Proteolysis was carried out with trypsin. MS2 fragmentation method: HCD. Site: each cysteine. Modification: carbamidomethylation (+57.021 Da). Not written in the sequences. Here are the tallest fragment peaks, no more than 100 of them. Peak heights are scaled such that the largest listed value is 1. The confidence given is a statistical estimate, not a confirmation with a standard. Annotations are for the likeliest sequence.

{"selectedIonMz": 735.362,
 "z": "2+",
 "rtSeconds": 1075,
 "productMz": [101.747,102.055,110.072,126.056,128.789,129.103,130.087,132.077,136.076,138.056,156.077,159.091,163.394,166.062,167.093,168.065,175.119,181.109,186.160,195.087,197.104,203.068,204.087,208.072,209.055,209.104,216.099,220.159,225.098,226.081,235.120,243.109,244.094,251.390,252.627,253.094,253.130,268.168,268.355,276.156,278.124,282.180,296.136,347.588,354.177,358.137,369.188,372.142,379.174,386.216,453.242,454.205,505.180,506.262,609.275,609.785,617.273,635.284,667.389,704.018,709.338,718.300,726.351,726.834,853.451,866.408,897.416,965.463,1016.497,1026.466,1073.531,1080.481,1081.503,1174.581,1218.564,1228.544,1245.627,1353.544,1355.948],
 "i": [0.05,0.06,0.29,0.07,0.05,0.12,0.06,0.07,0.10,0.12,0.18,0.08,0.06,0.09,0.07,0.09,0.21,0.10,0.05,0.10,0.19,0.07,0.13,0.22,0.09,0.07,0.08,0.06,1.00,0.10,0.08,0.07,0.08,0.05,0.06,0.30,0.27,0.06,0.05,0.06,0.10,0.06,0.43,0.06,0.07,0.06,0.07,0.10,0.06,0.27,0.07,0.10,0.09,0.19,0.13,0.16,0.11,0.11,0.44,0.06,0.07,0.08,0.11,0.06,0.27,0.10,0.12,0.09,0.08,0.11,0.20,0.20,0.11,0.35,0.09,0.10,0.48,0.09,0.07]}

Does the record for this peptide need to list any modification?
None to report.

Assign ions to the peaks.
[(175.12, "y1"), (386.22, "y3"), (667.39, "y6"), (853.45, "y8"), (1073.53, "y10"), (1174.58, "y11"), (1245.63, "y12"), (225.10, "b2"), (296.14, "b3"), (454.21, "b5"), (617.27, "b6"), (369.19, "y3-NH3"), (278.12, "b3-H2O"), (379.17, "b4-H2O"), (197.10, "a2"), (726.35, "precursor-H2O^2"), (181.11, "int HA-CO"), (209.10, "int HA"), (282.18, "int PLA"), (102.06, "immonium E"), (110.07, "immonium H"), (136.08, "immonium Y")]

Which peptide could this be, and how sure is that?
SHATGYGEPLAPNR, 99%

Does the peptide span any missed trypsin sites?
Count: 0.

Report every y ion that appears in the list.
y1, y3, y6, y8, y10, y11 and y12.

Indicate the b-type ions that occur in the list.
b2, b3, b5 and b6.